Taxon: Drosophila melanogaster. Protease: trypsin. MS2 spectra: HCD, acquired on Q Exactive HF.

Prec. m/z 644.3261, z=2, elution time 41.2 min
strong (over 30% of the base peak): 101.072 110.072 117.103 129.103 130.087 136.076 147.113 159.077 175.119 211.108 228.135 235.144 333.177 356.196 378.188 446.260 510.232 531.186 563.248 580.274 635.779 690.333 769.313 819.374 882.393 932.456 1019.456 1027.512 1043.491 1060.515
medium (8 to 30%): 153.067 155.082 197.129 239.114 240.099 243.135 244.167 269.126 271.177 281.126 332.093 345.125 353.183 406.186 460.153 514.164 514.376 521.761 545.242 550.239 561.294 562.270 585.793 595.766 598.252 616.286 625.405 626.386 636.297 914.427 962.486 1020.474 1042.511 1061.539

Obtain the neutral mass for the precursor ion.
1286.638 Da, which is the difference m/z − 1.00728 multiplied by 2.

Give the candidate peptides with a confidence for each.
VQQIEEDLE(cam)K
Posterior probability: 90%

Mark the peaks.
Imm-Q at 101.072, y1-H2O at 129.103, y1-NH3 at 130.087, y1 at 147.113, b2-NH3 at 211.108, b2 at 228.135, y2 at 333.177, b3 at 356.196, y3 at 446.260, y8-H2O²⁺ at 521.761, y4 at 561.294, y9-H2O²⁺ at 585.793, y5 at 690.333, y6 at 819.374, y7 at 932.456, y8-H2O at 1042.511, y8-NH3 at 1043.491, y8 at 1060.515

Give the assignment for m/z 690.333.
Ion: y5. m/z: 690.333. Corresponds to the last 5 residues (EDLEK), charge 1+.